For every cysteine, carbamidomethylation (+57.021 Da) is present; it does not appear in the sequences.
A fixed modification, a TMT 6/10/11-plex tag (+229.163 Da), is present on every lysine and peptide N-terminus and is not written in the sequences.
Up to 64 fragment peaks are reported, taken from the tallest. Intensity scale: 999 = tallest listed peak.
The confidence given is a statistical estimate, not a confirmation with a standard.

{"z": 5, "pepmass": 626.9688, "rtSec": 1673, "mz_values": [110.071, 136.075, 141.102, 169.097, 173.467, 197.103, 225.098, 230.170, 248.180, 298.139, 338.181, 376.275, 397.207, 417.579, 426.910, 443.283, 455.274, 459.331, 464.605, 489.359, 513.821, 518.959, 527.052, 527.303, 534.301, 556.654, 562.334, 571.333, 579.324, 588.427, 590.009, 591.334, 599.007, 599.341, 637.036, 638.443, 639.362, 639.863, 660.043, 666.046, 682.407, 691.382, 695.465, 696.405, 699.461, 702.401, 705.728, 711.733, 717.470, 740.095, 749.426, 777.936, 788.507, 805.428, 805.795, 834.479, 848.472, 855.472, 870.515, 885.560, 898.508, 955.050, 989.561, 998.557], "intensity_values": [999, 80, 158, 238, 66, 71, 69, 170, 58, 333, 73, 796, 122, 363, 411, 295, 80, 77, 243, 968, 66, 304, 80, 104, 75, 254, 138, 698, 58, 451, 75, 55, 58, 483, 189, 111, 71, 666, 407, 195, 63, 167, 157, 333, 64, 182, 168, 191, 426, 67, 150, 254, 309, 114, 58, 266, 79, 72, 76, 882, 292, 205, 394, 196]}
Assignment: GVGPEKDHIYLQLSHLPAEVLK
How sure: 0.99
PTMs: only the fixed ones
Cleavages seen: 17 of 21
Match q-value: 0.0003
Protein: Succinate dehydrogenase [ubiquinone] flavoprotein subunit, mitochondrial (CTHT_0057970, G0SCP6)
Protein positions: 357-378
Neutral mass: 3129.808 Da
Order taken from the database: G1-G3, P4-K6
Assignments:
y1	376.275
y2	489.359
y3	588.427
y4	717.470
y5	788.507
y6	885.560
y13 2+	870.515
y16 3+	702.401
b3	443.283
b6 2+	513.821
b7 2+	571.333
b8 2+	639.863
b8 3+	426.910
b9 2+	696.405
b9 3+	464.605
b10 2+	777.936
b10 3+	518.959
b11 2+	834.479
b11 3+	556.654
b12 2+	898.508
b12 3+	599.341
b13 2+	955.050
b13 3+	637.036
b14 2+	998.557
b14 3+	666.046
b15 3+	711.733
b16 3+	749.426
b19 3+	848.472
y4-H2O	699.461
b7-H2O 2+	562.334
b14-H2O 2+	989.561
internal PA-CO	141.102
internal PA	169.097
internal SH-CO	197.103
internal SH	225.098
internal PAE	298.139
internal LSH	338.181
internal PAEV	397.207
H immonium	110.071
Y immonium	136.075
cleaved tag	230.170

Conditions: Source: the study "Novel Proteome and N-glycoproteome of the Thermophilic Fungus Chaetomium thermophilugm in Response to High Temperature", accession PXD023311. The sample material stems from Thermochaetoides thermophila. Sample details: strain: CGMCC 3.17990; material: mycelium; medium: CCM medium; time: 3 days growth; temperature: 30, 50 and 55 °C mixed in one TMT set; fraction: 13. Protease for the digest: trypsin. The instrument was Q Exactive Plus, and the fragmentation method was HCD.